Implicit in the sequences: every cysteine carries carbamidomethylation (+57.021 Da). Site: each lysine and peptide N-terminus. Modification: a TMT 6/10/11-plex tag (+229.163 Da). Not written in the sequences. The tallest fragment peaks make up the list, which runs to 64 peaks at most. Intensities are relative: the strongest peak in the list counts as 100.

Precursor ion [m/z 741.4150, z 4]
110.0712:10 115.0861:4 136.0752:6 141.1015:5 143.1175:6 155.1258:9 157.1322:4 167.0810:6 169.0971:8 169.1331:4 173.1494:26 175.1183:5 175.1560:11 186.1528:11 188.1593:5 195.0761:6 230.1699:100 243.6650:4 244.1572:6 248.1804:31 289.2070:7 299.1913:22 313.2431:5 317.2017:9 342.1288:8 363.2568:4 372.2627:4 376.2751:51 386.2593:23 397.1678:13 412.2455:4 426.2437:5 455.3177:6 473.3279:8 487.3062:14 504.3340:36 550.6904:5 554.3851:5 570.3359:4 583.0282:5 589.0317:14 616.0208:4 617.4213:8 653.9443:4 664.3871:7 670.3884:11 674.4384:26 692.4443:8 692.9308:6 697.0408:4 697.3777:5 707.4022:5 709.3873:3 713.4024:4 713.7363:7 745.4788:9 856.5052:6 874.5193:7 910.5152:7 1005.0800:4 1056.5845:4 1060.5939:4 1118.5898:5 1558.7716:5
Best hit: S(+79.97)PKPVKPVEDEDEAGLQK 99%
Monoisotopic mass: 2961.6235 Da | Intensity explained: 47% | Source protein: Protocadherin-1 (PCDH1, Q08174) | Species: Homo sapiens | Measured neutral mass: 2961.631 Da
Marked peaks:
- 230.1699: cleaved tag
- 376.2751: y1
- 504.3340: y2
- 674.4384: y4
- 487.3062: y2-17
- 397.1678: b1
- 745.4788: y5
- 617.4213: y3
- 874.5193: y6
- 244.1572: y2-17^2
- 856.5052: y6-18
- 697.3777: b12^3 13C
- 426.2437: b3^2
- 554.3851: int(KPV)
- 1558.7716: y12
- 1118.5898: y8
- 1056.5845: y15^2
- 653.9443: b6-98^2
- 697.0408: b12^3
- 1060.5939: b13-98^2

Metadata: Species sampled: Homo sapiens. Conditions of this sample: strain: HuCCT1; material: biliary tract cancer cells; extract: IMAC phosphopeptide enrichment. Peptides were generated by digestion with trypsin. Acquisition was done on Q Exactive.